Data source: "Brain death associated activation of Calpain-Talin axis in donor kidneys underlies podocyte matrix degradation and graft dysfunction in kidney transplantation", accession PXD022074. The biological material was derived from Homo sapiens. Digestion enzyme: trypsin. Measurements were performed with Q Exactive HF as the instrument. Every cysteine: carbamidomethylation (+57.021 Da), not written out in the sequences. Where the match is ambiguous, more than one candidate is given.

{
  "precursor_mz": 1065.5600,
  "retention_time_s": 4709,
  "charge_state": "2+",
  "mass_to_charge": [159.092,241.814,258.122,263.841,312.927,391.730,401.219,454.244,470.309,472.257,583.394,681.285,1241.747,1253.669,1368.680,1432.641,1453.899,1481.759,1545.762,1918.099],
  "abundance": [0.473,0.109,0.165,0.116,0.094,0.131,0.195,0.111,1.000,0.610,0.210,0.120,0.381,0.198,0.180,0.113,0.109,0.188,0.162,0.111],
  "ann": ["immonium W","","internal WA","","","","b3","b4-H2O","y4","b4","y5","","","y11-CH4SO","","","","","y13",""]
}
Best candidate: TLWAILDGTDQM(ox)WLPVVR (90%)
Modifications: oxidation on M12
Monoisotopic mass: 2129.0979 Da
Precursor error: +3.5 ppm
Matched intensity: 65%
Backbone bonds with an ion: 5 of 17
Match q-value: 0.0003
Protein: Phosphoglycerate mutase 2 (PGAM2, P15259)
Taxon: Homo sapiens
Neutral mass: 2129.105 Da